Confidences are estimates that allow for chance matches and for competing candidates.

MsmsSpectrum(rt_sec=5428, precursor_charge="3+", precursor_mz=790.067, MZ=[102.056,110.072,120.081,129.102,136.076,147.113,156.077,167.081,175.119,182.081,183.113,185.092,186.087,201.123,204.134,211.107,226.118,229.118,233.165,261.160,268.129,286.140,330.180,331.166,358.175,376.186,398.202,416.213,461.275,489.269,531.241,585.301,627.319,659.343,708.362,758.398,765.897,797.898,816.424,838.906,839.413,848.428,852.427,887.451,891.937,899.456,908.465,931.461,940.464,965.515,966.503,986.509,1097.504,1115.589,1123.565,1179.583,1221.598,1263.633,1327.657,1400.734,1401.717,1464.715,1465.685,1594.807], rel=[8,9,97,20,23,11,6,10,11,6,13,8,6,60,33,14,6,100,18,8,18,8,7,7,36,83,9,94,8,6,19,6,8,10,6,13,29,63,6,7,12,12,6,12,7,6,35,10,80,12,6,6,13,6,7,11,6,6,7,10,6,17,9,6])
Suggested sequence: EVFLPSTPGLGM[Oxidation]HVEVKDPDGK
Confidence in the match: very strong, 99%
Alternative assignments: n/a
Monoisotopic mass: 2367.1780 Da | Explained intensity: 81% | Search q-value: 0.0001 | Taxon: Mus musculus | Observed mass: 2367.179 Da | Stretches of unproven order: E1-V2, P8-M12, P19-D20
Marked peaks: 229.12 is b2 | 120.08 is Imm-F | 416.21 is y4 | 376.19 is b3 | 940.46 is y18++ | 797.90 is y15++ | 201.12 is a2 | 358.18 is b3-H2O | 908.47 is y18-CH4SO++ | 204.13 is y2 | 765.90 is y15-CH4SO++ | 129.10 is y1-H2O | 531.24 is y5 | 233.17 is int(FL-CO) | 268.13 is int(PST-H2O) | 211.11 is b2-H2O | 758.40 is y7 | 848.43 is y16++ | 839.41 is y16-H2O++ | 887.45 is y8 | 147.11 is y1 | 659.34 is y6 | 931.46 is y18-H2O++ | 167.08 is int(PS-H2O) | 110.07 is Imm-H | 398.20 is y4-H2O | 461.28 is a4 | 185.09 is int(PS) | 261.16 is int(FL) | 102.06 is a1 | 286.14 is int(PST) | 1123.57 is y10 | 891.94 is y17++ | 1263.63 is y12-CH4SO | 489.27 is b4 | 816.42 is y16-CH4SO++ | 986.51 is y9

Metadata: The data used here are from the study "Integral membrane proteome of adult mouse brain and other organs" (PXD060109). Derived from Mus musculus. The sample: genotype: wild type; material: intestine; extract: integral membrane fraction (carbonate-extracted); time: adult. Proteolytic enzyme: trypsin.